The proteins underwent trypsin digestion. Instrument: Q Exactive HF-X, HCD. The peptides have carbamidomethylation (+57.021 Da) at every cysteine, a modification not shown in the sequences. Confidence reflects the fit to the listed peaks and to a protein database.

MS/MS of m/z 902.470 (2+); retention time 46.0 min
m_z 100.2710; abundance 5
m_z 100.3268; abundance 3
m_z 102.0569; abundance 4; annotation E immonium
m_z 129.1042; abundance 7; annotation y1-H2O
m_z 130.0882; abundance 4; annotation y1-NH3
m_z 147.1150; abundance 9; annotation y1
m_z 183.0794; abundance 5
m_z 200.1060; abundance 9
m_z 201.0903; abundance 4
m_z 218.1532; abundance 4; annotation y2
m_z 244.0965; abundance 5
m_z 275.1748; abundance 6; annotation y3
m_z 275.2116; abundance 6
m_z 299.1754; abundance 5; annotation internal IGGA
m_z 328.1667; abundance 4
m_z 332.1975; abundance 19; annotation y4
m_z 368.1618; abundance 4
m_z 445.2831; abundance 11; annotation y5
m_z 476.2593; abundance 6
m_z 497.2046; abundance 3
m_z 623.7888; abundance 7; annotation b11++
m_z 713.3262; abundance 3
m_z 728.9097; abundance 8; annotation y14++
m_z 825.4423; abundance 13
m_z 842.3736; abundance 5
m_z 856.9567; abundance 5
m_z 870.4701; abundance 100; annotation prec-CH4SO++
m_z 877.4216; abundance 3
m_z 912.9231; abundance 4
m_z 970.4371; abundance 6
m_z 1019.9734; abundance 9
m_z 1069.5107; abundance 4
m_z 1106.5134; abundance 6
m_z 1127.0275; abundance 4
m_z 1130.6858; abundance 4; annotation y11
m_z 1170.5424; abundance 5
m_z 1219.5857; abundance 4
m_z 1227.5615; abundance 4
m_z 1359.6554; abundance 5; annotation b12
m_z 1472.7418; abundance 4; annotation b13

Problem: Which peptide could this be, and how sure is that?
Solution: AM[Oxidation]ENPDRPFTAIIGGAK (prob. 99%)